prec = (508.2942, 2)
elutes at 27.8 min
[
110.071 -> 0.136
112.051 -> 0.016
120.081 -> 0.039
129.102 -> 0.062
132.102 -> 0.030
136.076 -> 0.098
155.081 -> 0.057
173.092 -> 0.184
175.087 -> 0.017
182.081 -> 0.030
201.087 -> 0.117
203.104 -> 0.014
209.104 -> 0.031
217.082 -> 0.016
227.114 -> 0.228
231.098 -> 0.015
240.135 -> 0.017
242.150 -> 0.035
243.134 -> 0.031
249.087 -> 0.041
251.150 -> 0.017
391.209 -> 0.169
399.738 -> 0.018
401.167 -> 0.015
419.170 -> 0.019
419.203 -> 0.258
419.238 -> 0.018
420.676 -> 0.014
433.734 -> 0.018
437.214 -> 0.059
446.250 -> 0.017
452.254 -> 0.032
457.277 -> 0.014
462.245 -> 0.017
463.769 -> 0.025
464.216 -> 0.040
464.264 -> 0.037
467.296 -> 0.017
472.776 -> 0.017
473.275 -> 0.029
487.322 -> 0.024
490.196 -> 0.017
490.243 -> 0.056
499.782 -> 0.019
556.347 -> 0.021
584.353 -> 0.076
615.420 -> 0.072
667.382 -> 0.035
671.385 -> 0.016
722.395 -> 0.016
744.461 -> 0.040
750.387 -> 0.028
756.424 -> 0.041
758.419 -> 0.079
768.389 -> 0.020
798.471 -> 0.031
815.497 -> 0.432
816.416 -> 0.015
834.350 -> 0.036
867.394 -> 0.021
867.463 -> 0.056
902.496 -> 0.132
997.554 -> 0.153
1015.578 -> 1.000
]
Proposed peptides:
- AEAEKKVQL (99%)
Modified residues: none
Monoisotopic mass: 1014.5710 Da
Explained intensity: 50%
Bond coverage: 7 of 8
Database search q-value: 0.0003
Precursor neutral mass: 1014.574 Da
Residues the ladder does not order: K6-V7
Assigned peaks: 1015.578 prec, 815.497 y7, 173.092 a2, 201.087 b2, 615.420 y5, 867.463 b8-NH3, 756.424 b7, 744.461 y6, 464.264 y8-NH3²⁺, 242.150 y2-H2O, 243.134 y2-NH3, 798.471 y7-NH3, 132.102 y1, 463.769 y8-H2O²⁺, 487.322 y4, 499.782 prec-NH3²⁺, 433.734 b8-H2O²⁺, 399.738 y7-NH3²⁺, 472.776 y8²⁺, 401.167 b4, 457.277 internal-AEKK

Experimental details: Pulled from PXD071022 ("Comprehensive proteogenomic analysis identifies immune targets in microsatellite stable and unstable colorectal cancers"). Sample from Homo sapiens. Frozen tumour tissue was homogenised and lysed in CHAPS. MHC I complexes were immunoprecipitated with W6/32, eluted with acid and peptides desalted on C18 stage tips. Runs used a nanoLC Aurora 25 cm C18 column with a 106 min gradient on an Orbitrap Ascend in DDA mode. The sample: material: primary tumor tissue (large intestine); clinical group: colorectal adenocarcinoma; extract: HLA class I peptides (W6/32 immunoprecipitation). No protease was used to prepare these peptides. The data come from Orbitrap Ascend.